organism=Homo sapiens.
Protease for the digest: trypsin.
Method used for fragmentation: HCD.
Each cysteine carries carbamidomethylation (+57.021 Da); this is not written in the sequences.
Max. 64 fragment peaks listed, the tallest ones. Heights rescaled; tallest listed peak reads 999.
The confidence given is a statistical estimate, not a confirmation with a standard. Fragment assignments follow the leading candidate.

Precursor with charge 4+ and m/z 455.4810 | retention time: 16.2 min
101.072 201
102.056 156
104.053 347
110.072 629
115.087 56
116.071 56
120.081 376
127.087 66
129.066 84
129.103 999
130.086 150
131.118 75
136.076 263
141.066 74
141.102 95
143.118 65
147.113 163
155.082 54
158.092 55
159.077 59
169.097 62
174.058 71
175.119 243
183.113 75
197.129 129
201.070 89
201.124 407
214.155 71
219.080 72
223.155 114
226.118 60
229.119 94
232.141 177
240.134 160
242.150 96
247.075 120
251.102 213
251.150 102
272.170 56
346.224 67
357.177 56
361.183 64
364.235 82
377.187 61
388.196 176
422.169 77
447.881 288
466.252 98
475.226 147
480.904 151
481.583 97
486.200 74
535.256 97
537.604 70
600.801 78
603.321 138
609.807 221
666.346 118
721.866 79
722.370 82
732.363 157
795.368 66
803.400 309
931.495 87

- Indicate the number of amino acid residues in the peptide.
  Residues: 16.

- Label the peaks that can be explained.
  175.119 is y1 +R | 232.141 is y2 +G | 361.183 is y3 +E | 475.226 is y4 +N | 603.321 is y5 +K | 732.363 is y6 +E | 803.400 is y7 +A | 931.495 is y8 +K | 466.252 is y8^2 | 609.807 is y11^2 +GTE | 666.346 is y12^2 +I | 247.075 is b2 +MD | 158.092 is y1-NH3 | 600.801 is y11-H2O^2 | 721.866 is y13-NH3^2 | 219.080 is a2 | 357.177 is internal DLQ | 101.072 is immonium Q | 102.056 is immonium E | 104.053 is immonium M | 722.370 is y13-NH3^2+i

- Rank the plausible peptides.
  1. MDLQIGTEKAEKNEGR (99%)

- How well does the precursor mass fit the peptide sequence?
  Calculated m/z: 455.4808; error: +0.4 ppm.